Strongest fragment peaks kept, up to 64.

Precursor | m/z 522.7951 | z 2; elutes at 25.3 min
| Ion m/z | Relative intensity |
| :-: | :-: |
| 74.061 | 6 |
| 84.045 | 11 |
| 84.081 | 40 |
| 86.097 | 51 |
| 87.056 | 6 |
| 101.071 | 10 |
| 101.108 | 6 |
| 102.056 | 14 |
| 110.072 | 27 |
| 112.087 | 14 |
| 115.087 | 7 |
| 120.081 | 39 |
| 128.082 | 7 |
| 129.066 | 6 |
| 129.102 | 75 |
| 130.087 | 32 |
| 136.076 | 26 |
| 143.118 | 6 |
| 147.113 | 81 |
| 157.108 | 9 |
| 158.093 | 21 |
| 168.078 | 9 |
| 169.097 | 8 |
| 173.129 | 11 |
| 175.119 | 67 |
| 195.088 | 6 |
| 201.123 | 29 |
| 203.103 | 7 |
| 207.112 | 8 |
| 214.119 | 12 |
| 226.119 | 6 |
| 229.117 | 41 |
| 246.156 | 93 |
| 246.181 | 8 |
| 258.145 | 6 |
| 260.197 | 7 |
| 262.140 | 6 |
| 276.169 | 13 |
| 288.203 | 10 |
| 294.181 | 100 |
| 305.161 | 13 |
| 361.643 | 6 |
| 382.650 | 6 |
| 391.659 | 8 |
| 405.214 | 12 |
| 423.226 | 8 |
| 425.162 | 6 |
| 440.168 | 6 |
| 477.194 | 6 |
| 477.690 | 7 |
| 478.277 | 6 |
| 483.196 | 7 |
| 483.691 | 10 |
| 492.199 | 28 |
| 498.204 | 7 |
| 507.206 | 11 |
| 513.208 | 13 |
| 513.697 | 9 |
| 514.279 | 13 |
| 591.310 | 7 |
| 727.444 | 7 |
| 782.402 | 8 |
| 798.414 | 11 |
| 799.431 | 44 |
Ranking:
1. RVVLESDAR (confidence 0.90)
Modifications: none
Chemical formula: C43H77N15O15
Theoretical neutral mass: 1043.5724 Da
Error: +3.1 ppm
Backbone bonds with an ion: 2 of 8
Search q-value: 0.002
Source protein: Ras-related protein Rab-35 (rab-35, Q9U2C3)
Protein positions: 130-138
Protein's organism: Caenorhabditis elegans
Precursor neutral mass: 1043.576 Da
Explained peaks:
84.045	immonium E-H2O
86.097	immonium L/I
102.056	immonium E
112.087	immonium R-NH3
157.108	y1-H2O
158.093	y1-NH3
175.119	y1
246.156	y2
514.279	precursor-NH3 2+
782.402	b7-NH3
799.431	b7

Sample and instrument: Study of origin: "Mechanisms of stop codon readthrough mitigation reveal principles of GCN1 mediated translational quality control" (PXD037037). Species listed for the study: Caenorhabditis elegans and Homo sapiens. Proteins were digested with trypsin. Fragmentation by HCD; spectra measured on Q Exactive HF.